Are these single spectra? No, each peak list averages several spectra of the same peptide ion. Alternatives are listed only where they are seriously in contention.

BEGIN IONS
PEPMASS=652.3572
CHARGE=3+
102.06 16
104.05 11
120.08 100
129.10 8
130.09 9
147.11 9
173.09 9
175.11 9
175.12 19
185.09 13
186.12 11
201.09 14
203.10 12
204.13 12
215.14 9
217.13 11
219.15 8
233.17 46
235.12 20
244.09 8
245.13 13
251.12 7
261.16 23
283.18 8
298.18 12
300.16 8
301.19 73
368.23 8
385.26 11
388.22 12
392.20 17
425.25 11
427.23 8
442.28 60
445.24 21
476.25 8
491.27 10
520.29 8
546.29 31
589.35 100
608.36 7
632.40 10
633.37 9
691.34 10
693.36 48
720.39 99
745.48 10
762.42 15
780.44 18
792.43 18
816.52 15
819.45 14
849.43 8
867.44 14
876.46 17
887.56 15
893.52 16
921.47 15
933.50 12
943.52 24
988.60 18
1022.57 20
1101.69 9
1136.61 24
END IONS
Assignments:
m/z 102.06: imm. E
m/z 104.05: imm. M
m/z 120.08: imm. F
m/z 173.09: int. TA
m/z 175.12: y1
m/z 215.14: int. LT
m/z 217.13: int. FP-CO
m/z 233.17: a2
m/z 235.12: int. PH
m/z 244.09: int. EN
m/z 245.13: int. FP
m/z 261.16: b2
m/z 368.23: y3-NH3
m/z 385.26: y3
m/z 425.25: y4-NH3
m/z 442.28: y4
m/z 520.29: int. PHLTA
m/z 589.35: y5
m/z 608.36: b5
m/z 633.37: int. PHLTAL
m/z 720.39: y6
m/z 780.44: b7
m/z 819.45: y7
m/z 893.52: b8
m/z 933.50: y8
m/z 1022.57: b9
m/z 1136.61: b10
Suggested sequence: LFPHLTALENVMFGPLR, very strong, 99%
Modifications: none
Elemental formula: C92H143N23O22S
Monoisotopic mass: 1954.0499 Da
Matched intensity: 55%
Cleavages seen: 11 of 16
Order taken from the database: L1-F2, P3-L5, T6-A7, P15-L16

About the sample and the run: Species: Escherichia coli. The data were collected using HCD fragmentation.